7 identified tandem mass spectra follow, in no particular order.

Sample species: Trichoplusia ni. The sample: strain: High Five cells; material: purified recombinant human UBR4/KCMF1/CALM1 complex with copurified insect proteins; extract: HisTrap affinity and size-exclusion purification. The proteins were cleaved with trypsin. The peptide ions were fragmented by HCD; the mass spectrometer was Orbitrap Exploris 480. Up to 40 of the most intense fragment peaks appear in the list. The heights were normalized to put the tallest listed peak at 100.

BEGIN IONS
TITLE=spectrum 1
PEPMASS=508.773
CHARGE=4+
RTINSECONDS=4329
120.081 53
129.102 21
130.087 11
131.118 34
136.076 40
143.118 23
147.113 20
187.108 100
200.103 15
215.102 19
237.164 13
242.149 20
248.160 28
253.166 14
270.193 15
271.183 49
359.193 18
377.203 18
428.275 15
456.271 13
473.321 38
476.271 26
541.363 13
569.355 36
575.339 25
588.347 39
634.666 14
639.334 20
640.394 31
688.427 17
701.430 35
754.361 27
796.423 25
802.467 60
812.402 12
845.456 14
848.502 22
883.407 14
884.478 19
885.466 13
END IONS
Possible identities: {"LQAQIDRNNMFLDGLRK": "90%"}
PTMs: none
Backbone bonds with an ion: 7 of 16
From protein: Uncharacterized protein LOC113495007 (LOC113495007, A0A7E5VM61)
Protein positions: 103-119
Taxon: Trichoplusia ni
Annotated peaks:
m/z 120.081: Imm-F
m/z 129.102: y1-H2O
m/z 130.087: y1-NH3
m/z 147.113: y1
m/z 237.164: y4++
m/z 242.149: b2
m/z 473.321: y4
m/z 588.347: y5
m/z 701.430: y6
m/z 796.423: y13++
m/z 848.502: y7

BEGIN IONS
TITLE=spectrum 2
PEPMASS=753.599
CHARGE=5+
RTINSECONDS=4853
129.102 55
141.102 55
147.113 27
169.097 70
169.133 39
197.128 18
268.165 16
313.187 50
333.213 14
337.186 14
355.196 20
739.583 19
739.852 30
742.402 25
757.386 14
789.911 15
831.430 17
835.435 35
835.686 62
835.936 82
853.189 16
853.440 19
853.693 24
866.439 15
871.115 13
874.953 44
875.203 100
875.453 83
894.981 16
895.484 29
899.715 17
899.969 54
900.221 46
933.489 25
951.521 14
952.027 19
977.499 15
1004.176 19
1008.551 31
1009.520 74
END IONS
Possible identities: {"APVSAPSKPMSTSALDAHNLC[Carbamidomethyl]QSIAARGTTITPVSVK": "90%"}
PTMs: carbamidomethylation on C21
Backbone bonds with an ion: 10 of 36
From protein: MOG interacting and ectopic P-granules protein 1 (LOC113496516, A0A7E5VT87)
Protein positions: 184-220
Taxon: Trichoplusia ni
Annotated peaks:
m/z 129.102: y1-H2O
m/z 141.102: a2
m/z 147.113: y1
m/z 169.097: b2
m/z 268.165: b3
m/z 313.187: int(PSK)
m/z 333.213: y3
m/z 337.186: b4-H2O
m/z 355.196: b4
m/z 894.981: y17++
m/z 895.484: y17++ isotope
m/z 933.489: y27+++
m/z 951.521: y18++
m/z 952.027: y18++ isotope
m/z 1008.551: y19++
m/z 1009.520: y29+++

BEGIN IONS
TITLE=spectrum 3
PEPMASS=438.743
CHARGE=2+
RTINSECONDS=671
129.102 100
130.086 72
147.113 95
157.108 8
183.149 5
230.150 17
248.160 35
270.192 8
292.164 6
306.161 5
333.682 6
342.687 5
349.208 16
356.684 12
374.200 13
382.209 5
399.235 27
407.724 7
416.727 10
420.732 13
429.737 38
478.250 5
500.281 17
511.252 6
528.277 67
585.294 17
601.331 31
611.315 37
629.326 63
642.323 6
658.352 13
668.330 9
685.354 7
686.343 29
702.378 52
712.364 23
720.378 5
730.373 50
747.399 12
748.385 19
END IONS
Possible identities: {"RIEETTK": "99%"}
PTMs: none
Backbone bonds with an ion: 6 of 6
From protein: Structural maintenance of chromosomes protein (LOC113505843, A0A7E5WUG4)
Protein positions: 433-439
Taxon: Trichoplusia ni
Annotated peaks:
m/z 129.102: y1-H2O
m/z 130.086: y1-NH3
m/z 147.113: y1
m/z 230.150: y2-H2O
m/z 248.160: y2
m/z 270.192: b2
m/z 306.161: b5-H2O++
m/z 349.208: y3
m/z 356.684: b6-H2O++
m/z 382.209: b3-NH3
m/z 399.235: b3
m/z 429.737: p-H2O++
m/z 478.250: y4
m/z 500.281: a4
m/z 511.252: b4-NH3
m/z 528.277: b4
m/z 601.331: a5
m/z 611.315: b5-H2O
m/z 629.326: b5
m/z 702.378: a6
m/z 712.364: b6-H2O
m/z 720.378: y6
m/z 730.373: b6

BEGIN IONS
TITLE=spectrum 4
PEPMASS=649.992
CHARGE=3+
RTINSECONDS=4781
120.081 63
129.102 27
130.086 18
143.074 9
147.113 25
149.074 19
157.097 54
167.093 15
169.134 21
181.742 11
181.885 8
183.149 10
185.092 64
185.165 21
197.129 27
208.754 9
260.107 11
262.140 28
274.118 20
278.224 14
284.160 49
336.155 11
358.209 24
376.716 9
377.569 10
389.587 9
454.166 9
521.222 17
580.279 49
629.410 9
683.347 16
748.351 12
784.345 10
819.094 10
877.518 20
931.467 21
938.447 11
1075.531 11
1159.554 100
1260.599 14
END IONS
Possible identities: {"SPVIGSFTPMTFHSTPNK": "90%"}
PTMs: none
Backbone bonds with an ion: 8 of 17
From protein: Titin homolog (LOC113500926, A0A7E5WB68)
Protein positions: 324-341
Taxon: Trichoplusia ni
Annotated peaks:
m/z 120.081: Imm-F
m/z 129.102: y1-H2O
m/z 130.086: y1-NH3
m/z 147.113: y1
m/z 157.097: a2
m/z 169.134: int(PV-CO)
m/z 185.092: b2
m/z 197.129: int(PV)
m/z 284.160: b3
m/z 336.155: int(SFT)
m/z 358.209: y3
m/z 580.279: y10++
m/z 683.347: y6
m/z 931.467: y8
m/z 1159.554: y10
m/z 1260.599: y11

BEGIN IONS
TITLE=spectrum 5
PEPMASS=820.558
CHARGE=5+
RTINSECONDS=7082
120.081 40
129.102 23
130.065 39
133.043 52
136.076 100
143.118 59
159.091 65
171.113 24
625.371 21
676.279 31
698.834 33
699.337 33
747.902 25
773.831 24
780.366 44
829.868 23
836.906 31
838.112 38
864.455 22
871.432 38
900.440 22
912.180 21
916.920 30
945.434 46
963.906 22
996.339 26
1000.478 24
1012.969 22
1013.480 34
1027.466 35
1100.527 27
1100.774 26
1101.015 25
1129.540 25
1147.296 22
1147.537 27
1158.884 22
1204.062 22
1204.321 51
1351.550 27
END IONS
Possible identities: {"DEFIRQINNEHYLC[Carbamidomethyl]GYC[Carbamidomethyl]NNLEDDWEDMLDHLK": "90%"}
PTMs: carbamidomethylation on C14 and carbamidomethylation on C17
Backbone bonds with an ion: 9 of 31
From protein: Uncharacterized protein LOC113494674 (LOC113494674, A0A7E5VKN5)
Protein positions: 431-462
Taxon: Trichoplusia ni
Annotated peaks:
m/z 120.081: Imm-F
m/z 129.102: y1-H2O
m/z 133.043: Imm-C(cam)
m/z 136.076: Imm-Y
m/z 159.091: Imm-W
m/z 625.371: y5
m/z 698.834: b11++
m/z 699.337: b11++ isotope
m/z 780.366: b12++
m/z 829.868: y13++
m/z 836.906: b13++
m/z 871.432: y7
m/z 916.920: b14++
m/z 945.434: b15++
m/z 1000.478: y8

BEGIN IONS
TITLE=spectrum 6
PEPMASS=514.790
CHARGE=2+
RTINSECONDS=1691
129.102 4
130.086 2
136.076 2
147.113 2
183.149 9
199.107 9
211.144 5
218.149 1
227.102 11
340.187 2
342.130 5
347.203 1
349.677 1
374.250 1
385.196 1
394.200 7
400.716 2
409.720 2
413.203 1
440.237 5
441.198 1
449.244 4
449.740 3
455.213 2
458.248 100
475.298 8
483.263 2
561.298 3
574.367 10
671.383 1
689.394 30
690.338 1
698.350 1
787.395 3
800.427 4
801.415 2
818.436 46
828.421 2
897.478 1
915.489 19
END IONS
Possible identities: {"LPEDVTRAK": "99%"}
PTMs: none
Backbone bonds with an ion: 8 of 8
From protein: Remodeling and spacing factor 1-like (LOC113497447, A0A7E5VXF6)
Protein positions: 1432-1440
Taxon: Trichoplusia ni
Annotated peaks:
m/z 129.102: y1-H2O
m/z 130.086: y1-NH3
m/z 147.113: y1
m/z 183.149: a2
m/z 199.107: int(PE-CO)
m/z 211.144: b2
m/z 218.149: y2
m/z 227.102: int(PE)
m/z 340.187: b3
m/z 342.130: int(PED)
m/z 374.250: y3
m/z 400.716: y7-H2O++
m/z 409.720: y7++
m/z 441.198: int(PEDV)
m/z 449.244: y8-H2O++
m/z 455.213: b4
m/z 458.248: y8++
m/z 475.298: y4
m/z 574.367: y5
m/z 671.383: y6-H2O
m/z 689.394: y6
m/z 698.350: int(PEDVTR)
m/z 800.427: y7-H2O
m/z 801.415: y7-NH3
m/z 818.436: y7
m/z 897.478: y8-H2O
m/z 915.489: y8

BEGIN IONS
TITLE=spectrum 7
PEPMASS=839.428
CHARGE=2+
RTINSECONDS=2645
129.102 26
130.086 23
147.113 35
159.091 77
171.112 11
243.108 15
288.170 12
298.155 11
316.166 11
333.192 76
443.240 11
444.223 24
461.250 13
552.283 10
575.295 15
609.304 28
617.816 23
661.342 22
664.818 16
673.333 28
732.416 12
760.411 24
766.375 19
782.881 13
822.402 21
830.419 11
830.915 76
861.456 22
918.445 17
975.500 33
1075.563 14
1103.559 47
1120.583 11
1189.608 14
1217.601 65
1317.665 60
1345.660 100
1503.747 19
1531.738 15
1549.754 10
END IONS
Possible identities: {"LGGYNRVTNQNQWK": "99%"}
PTMs: none
Backbone bonds with an ion: 10 of 13
From protein: AT-rich interactive domain-containing protein 4A isoform X2 (LOC113504862, A0A7E5WQX1)
Protein positions: 322-335
Taxon: Trichoplusia ni
Annotated peaks:
m/z 129.102: y1-H2O
m/z 130.086: y1-NH3
m/z 147.113: y1
m/z 159.091: Imm-W
m/z 171.112: b2
m/z 243.108: int(NQ)
m/z 316.166: y2-NH3
m/z 333.192: y2
m/z 443.240: y3-H2O
m/z 444.223: y3-NH3
m/z 461.250: y3
m/z 552.283: b10++
m/z 575.295: y4
m/z 609.304: b11++
m/z 661.342: b6
m/z 664.818: b12-NH3++
m/z 673.333: b12++
m/z 732.416: a7
m/z 760.411: b7
m/z 766.375: b13++
m/z 782.881: y13++
m/z 830.419: p-H2O++
m/z 830.915: p-NH3++
m/z 861.456: b8
m/z 918.445: y7
m/z 975.500: b9
m/z 1075.563: a10
m/z 1103.559: b10
m/z 1189.608: a11
m/z 1217.601: b11
m/z 1317.665: a12
m/z 1345.660: b12
m/z 1503.747: a13
m/z 1531.738: b13